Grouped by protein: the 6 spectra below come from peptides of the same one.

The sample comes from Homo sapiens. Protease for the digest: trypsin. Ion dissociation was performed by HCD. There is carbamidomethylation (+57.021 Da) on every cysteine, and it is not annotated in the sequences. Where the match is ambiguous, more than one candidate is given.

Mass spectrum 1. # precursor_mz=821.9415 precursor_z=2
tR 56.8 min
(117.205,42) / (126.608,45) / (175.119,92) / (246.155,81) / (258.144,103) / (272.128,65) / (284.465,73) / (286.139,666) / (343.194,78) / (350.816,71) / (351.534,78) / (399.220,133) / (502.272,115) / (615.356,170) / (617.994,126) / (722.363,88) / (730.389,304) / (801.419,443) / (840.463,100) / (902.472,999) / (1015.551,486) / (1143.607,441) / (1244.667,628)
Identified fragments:
y1 +R: 175.119
y2 +A: 246.155
y4 +QQ: 502.272
y5 +L: 615.356
y6 +N(+0.98): 730.389
y7 +A: 801.419
y8 +T: 902.472
y9 +L: 1015.551
y10 +Q: 1143.607
y11 +T: 1244.667
b3 +DGI: 286.139
b4 +I: 399.220
a3: 258.144
int. ITQ: 343.194
Peptide call: DGIITQLTAN(+0.98)LQQAR
Conf.: 0.99
Not ruled out: none found

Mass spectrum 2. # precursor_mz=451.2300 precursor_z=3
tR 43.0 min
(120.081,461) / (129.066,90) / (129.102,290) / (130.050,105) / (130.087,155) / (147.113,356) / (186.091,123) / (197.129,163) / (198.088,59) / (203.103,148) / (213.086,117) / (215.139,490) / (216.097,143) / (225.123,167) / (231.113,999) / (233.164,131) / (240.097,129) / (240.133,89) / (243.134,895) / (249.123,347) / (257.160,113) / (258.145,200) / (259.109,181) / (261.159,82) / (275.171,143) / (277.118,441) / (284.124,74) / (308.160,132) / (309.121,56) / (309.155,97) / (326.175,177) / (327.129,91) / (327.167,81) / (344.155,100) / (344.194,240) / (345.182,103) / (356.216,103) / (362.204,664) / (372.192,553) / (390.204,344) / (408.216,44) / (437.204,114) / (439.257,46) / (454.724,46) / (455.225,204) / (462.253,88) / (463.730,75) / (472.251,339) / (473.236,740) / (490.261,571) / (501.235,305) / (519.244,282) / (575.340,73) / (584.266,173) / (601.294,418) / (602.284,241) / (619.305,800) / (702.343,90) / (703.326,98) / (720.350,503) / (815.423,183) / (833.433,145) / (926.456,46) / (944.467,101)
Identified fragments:
y1 +K: 147.113
y2 +Q: 275.171
y3 +S: 362.204
y4 +Q: 490.261
y5 +E: 619.305
y6 +T: 720.350
y7 +L: 833.433
b2 +EF: 277.118
b3 +L: 390.204
b4 +E: 519.244
y1-H2O: 129.102
y1-NH3: 130.087
y2-H2O: 257.160
y2-NH3: 258.145
y3-H2O: 344.194
y4-H2O: 472.251
y4-NH3: 473.236
y5-H2O: 601.294
y5-NH3: 602.284
y6-H2O: 702.343
y6-NH3: 703.326
y7-H2O: 815.423
y7-H2O 2+: 408.216
y8-H2O: 944.467
b2-H2O: 259.109
b3-H2O: 372.192
b4-H2O: 501.235
a2: 249.123
int. LT-H2O: 197.129
int. QS-H2O: 198.088
int. LT: 215.139
int. QS: 216.097
int. LE-H2O: 225.123
int. FL-CO: 233.164
int. LE: 243.134
int. FL: 261.159
int. QSQ: 344.155
int. LEL: 356.216
Imm-F: 120.081
Peptide call: EFLELTEQSQK
Conf.: 0.99
Not ruled out: none found

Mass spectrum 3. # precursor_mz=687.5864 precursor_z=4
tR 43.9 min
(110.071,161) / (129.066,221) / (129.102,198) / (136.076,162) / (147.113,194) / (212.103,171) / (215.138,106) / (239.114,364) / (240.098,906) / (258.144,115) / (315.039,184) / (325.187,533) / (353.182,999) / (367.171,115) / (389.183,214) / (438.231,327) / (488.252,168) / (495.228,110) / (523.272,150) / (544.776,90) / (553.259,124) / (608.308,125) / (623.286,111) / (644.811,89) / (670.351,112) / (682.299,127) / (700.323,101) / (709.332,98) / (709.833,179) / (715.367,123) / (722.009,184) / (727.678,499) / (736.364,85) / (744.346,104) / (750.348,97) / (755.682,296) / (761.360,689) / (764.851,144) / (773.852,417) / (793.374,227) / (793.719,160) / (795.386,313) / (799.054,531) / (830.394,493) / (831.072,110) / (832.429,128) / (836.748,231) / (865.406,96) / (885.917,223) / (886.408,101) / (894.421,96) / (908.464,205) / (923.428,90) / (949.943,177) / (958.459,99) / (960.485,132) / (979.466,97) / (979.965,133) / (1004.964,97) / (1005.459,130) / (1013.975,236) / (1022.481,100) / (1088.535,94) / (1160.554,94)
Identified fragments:
y1 +K: 147.113
y3 +YQ: 438.231
y4 +D: 553.259
y5 +E: 682.299
y6 +L: 795.386
y7 +L: 908.464
y8 2+ +H: 523.272
y9 +D: 1160.554
y10 2+ +Q: 644.811
y11 2+ +E: 709.332
y12 2+ +E: 773.852
y13 2+ +L: 830.394
y14 2+ +Q: 894.421
y15 2+ +Q: 958.459
y16 2+ +Q: 1022.481
y17 3+ +H: 727.678
y18 3+ +T: 761.360
y19 3+ +L: 799.054
y20 3+ +I: 836.748
b2 +(-17.03)-QQ: 240.098
b3 +I: 353.182
b7: 832.429
b8 +Q: 960.485
b9 +Q: 1088.535
b9 2+: 544.776
y1-H2O: 129.102
y2-NH3: 258.144
y11-H2O 2+: 700.323
y12-H2O 2+: 764.851
y14-NH3 2+: 885.917
y15-NH3 2+: 949.943
y16-NH3 2+: 1013.975
a2: 212.103
a3: 325.187
int. LT: 215.138
int. TH: 239.114
int. THQ: 367.171
int. THQQ: 495.228
Imm-H: 110.071
Imm-Y: 136.076
Peptide call: (-17.03)-QQILTHQQQLEEQDHLLEDYQK
Conf.: 0.99
Not ruled out: none found

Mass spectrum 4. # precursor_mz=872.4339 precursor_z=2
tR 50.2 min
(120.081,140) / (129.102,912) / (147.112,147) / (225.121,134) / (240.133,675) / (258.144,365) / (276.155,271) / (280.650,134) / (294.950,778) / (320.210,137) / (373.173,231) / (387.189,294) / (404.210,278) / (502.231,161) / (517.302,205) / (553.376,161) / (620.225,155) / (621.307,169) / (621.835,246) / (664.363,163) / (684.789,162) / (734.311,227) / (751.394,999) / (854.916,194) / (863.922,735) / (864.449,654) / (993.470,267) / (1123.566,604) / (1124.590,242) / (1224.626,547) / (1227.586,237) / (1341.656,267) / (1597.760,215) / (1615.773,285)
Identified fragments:
y1 +K: 147.112
y2 +E: 276.155
y3 +Q: 404.210
y4 +L: 517.302
y5 +F: 664.363
y6 +S: 751.394
y9 +MQI: 1123.566
y10 +T: 1224.626
y13 +EDF: 1615.773
b2 +KE: 258.144
b3 +D: 373.173
b8: 993.470
b10 +SF: 1227.586
b13 +LQE: 1597.760
y1-H2O: 129.102
y3-NH3: 387.189
b2-H2O: 240.133
b4-H2O: 502.231
b6-H2O: 734.311
precursor-NH3 2+: 863.922
Imm-F: 120.081
Peptide call: KEDFTMQISFLQEK
Conf.: 0.99
Not ruled out: none found

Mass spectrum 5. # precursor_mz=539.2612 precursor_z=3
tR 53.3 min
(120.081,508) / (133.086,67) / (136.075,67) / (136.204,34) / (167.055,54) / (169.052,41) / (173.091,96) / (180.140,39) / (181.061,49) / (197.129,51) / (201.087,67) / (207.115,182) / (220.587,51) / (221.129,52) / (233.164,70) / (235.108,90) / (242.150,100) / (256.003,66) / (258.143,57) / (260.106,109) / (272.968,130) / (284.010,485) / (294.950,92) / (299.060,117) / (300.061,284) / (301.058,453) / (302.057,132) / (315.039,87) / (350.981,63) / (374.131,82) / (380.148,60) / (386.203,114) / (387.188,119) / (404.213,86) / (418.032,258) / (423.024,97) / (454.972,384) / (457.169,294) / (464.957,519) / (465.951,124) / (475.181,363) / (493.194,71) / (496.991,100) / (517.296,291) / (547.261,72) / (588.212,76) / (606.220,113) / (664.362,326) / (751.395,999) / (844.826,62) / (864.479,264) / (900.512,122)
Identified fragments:
y3 +QEK: 404.213
y4 +L: 517.296
y5 +F: 664.362
y6 +S: 751.395
y7 +I: 864.479
b4: 493.194
y2-H2O: 258.143
y3-H2O: 386.203
y3-NH3: 387.188
b3-H2O: 374.131
b4-H2O: 475.181
b5-H2O: 606.220
Imm-F: 120.081
Peptide call: EDFTMQISFLQEK
Conf.: 0.99
Not ruled out: none found

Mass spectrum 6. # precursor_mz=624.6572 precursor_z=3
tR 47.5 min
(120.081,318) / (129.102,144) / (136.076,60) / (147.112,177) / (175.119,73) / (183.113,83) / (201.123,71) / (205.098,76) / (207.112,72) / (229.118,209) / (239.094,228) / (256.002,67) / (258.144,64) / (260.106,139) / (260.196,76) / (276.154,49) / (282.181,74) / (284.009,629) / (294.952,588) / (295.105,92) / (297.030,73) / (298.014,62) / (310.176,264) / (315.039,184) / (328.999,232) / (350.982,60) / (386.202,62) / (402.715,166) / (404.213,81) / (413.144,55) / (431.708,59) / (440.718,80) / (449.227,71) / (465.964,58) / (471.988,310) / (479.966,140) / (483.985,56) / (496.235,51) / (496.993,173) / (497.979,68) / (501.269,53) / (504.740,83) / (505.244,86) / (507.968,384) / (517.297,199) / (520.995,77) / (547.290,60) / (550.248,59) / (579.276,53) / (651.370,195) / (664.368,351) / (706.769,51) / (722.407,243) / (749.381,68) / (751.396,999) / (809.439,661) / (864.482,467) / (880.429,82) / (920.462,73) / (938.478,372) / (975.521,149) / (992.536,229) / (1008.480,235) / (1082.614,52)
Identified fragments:
y1 +K: 147.112
y2 +E: 276.154
y3 +Q: 404.213
y4 +L: 517.297
y5 +F: 664.368
y6 +S: 751.396
y7 +I: 864.482
y8 +Q: 992.536
b2 2+ +KK: 129.102
b4 +ED: 501.269
b6 +FT: 749.381
b7 +M: 880.429
b7 2+: 440.718
b8 +Q: 1008.480
b8 2+: 504.740
y2-H2O: 258.144
y3-H2O: 386.202
y8-NH3: 975.521
b7-H2O 2+: 431.708
b8-NH3 2+: 496.235
Imm-F: 120.081
b8 2+ M+1: 505.244
Peptide call: KKEDFTMQISFLQEK
Conf.: 0.99
Not ruled out: none found

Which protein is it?
A-kinase anchor protein 9 (AKAP9, Q99996).